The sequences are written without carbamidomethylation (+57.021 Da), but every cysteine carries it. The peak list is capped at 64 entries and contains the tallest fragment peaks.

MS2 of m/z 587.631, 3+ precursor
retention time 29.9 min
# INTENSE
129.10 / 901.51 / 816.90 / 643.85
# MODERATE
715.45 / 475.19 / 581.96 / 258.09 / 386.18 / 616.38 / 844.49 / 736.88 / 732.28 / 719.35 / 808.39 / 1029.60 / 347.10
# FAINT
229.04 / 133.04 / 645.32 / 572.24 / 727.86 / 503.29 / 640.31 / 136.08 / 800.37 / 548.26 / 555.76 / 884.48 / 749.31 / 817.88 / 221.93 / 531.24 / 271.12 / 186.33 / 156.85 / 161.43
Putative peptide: KCGEPCKGEVLRVQT (99%)
Modified residues: only the fixed ones
Elemental formula: C72H125N23O24S2
Theoretical neutral mass: 1759.8709 Da
Explained intensity: 64%
Species: Homo sapiens
Fragment annotation:
m/z 503.29: y4
m/z 616.38: y5
m/z 715.45: y6
m/z 844.49: y7
m/z 901.51: y8
m/z 1029.60: y9
m/z 643.85: y11(2+)
m/z 736.88: y13(2+)
m/z 816.90: y14(2+)
m/z 475.19: b4
m/z 572.24: b5
m/z 732.28: b6
m/z 884.48: y8-NH3
m/z 808.39: y14-NH3(2+)
m/z 271.12: b2-H2O
m/z 581.96: precursor-NH3(3+)
m/z 258.09: internal PC
m/z 347.10: internal CGE
m/z 386.18: internal PCK
m/z 133.04: imm C(cam)

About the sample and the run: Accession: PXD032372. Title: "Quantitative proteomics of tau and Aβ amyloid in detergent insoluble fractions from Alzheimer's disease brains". The sample was taken from Homo sapiens. Sample details: material: frontal cortex; clinical group: Alzheimer's disease. The proteins had been digested by Lys-N. The instrument was Orbitrap Eclipse, and the fragmentation method was HCD.